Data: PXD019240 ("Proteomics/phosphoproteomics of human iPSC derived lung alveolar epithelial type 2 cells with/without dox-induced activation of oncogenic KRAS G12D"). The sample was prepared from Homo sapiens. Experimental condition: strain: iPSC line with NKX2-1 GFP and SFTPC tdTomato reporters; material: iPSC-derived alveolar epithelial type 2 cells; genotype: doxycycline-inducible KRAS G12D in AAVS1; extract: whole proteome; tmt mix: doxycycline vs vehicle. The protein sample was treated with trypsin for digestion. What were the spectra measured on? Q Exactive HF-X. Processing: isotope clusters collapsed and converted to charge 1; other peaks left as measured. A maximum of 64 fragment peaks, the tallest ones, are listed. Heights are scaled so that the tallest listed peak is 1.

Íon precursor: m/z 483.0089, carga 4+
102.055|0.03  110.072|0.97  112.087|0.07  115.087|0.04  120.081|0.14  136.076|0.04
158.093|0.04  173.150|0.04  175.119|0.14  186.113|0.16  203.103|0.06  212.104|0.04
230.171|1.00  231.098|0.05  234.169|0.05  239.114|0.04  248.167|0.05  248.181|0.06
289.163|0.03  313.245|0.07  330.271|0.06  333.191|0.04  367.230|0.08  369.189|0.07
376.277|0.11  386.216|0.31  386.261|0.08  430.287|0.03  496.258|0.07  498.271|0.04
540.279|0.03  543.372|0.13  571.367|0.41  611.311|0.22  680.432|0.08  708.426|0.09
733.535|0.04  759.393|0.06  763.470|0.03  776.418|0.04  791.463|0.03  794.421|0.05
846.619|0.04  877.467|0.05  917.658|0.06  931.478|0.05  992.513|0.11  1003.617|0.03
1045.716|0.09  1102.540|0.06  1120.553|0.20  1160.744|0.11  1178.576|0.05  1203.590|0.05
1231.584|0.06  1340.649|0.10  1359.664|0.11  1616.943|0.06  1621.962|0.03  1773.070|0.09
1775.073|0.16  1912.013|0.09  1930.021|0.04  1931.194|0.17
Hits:
1) (+229.16)-LK(+100.02)HTENTFSRPGGR	90%
Formula: C80[13C]4H134N25[15N]O26 | Calculated monoisotopic mass: 1928.0067 Da | Mass error: -0.1 ppm | Backbone bonds with an ion: 9 of 13 | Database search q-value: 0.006 | Source protein: Caldesmon (CALD1, Q05682) | Protein positions: 503-516 | Taxon: Homo sapiens | Stretches of unproven order: L1-K2, F8-R10
Interpreted peaks:
m/z 102.055: imm E
m/z 110.072: imm H
m/z 112.087: imm R-NH3
m/z 120.081: imm F
m/z 158.093: y1-NH3
m/z 175.119: y1
m/z 203.103: internal-TE-CO
m/z 212.104: internal-PGG
m/z 230.171: cleaved tag
m/z 231.098: internal-TE
m/z 239.114: internal-HT
m/z 289.163: y3
m/z 369.189: y4-NH3
m/z 386.216: y4
m/z 496.258: y9(2+)
m/z 543.372: a2
m/z 571.367: b2
m/z 680.432: a3
m/z 708.426: b3
m/z 759.393: y7-NH3
m/z 776.418: y7
m/z 791.463: b4-H2O
m/z 877.467: y8
m/z 1102.540: y10-H2O
m/z 1120.553: y10
m/z 1203.590: y11-H2O
m/z 1340.649: y12-H2O